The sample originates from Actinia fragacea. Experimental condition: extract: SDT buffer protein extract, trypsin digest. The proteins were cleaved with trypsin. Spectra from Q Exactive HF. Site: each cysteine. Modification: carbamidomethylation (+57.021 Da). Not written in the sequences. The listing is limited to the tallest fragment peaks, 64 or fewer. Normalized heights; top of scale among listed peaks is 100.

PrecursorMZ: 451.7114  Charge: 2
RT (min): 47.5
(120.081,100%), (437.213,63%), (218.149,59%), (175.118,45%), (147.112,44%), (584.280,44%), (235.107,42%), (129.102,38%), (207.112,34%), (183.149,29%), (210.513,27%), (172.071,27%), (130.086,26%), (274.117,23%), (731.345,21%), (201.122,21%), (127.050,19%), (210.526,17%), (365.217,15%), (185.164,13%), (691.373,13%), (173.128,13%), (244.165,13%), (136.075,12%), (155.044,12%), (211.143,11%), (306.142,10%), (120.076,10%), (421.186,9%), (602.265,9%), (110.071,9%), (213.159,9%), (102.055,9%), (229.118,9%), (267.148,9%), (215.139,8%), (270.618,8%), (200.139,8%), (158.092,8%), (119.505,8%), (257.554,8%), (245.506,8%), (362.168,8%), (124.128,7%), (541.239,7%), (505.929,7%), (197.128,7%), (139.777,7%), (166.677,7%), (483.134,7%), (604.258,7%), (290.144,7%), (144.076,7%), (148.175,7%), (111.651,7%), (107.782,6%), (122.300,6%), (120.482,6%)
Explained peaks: y1 = 175.118; y2 = 290.144; y3 = 437.213; y4 = 584.280; y5 = 731.345; b2 = 172.071; y1-17 = 158.092; b2-17 = 155.044; a2 = 144.076; imm F = 120.081
Hits:
  GNFFFDR: 0.98
Modified residues: none | Molecular formula: C43H55N11O11 | Mass error: -0.0 ppm | Matched intensity: 32% | Residues the ladder does not order: G1-N2